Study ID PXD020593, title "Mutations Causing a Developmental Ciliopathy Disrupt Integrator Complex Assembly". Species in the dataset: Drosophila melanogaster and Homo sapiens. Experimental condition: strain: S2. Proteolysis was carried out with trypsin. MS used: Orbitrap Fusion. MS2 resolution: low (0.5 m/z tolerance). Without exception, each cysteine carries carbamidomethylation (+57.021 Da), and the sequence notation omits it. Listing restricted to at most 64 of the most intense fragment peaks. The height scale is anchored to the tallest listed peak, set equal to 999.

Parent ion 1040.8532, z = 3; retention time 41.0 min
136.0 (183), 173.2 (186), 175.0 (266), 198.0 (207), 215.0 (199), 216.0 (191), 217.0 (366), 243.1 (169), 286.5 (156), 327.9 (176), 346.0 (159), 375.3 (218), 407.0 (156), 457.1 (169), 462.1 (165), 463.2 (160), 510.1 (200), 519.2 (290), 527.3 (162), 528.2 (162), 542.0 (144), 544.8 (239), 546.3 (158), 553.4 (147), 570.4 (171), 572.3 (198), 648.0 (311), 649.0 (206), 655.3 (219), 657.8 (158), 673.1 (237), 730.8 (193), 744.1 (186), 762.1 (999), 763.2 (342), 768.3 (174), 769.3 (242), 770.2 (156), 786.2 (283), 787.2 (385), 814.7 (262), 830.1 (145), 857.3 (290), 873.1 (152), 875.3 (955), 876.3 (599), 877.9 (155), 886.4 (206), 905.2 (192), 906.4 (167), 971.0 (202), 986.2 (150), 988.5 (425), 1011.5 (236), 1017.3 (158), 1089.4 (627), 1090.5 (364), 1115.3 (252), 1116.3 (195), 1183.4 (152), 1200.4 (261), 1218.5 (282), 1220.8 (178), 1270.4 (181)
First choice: SESQLQLSLESLEESELETLINEGSSLR (99%)
Modified residues: none | Chemical formula: C130H218N34O54 | Calculated mass: 3119.5358 Da | Precursor mass error: +0.6 ppm | Matched intensity: 59% | Backbone bonds with an ion: 18 of 27 | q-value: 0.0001 | Protein: Lysine-specific demethylase 5 (Kdm5, Q9VMJ7) | Order not fixed by the main ion series: S1-E2, S3-Q6, S11-E14, E16-L17, S26-L27
Annotated peaks: 175.0 -> y1, 217.0 -> b2, 375.3 -> y3, 462.1 -> y4, 519.2 -> y5, 648.0 -> y6, 673.1 -> b6, 730.8 -> y13²⁺, 744.1 -> y7-H2O, 762.1 -> y7, 763.2 -> y7 13C, 769.3 -> b7-NH3, 770.2 -> b7-NH3 13C, 786.2 -> b7, 787.2 -> b14²⁺, 857.3 -> y8-H2O, 873.1 -> b8, 875.3 -> y8, 876.3 -> y8 13C, 886.4 -> b16-H2O²⁺, 986.2 -> b9, 988.5 -> y9, 1089.4 -> y10, 1090.5 -> y10 13C, 1115.3 -> b10, 1116.3 -> b10 13C, 1200.4 -> y11-H2O, 1218.5 -> y11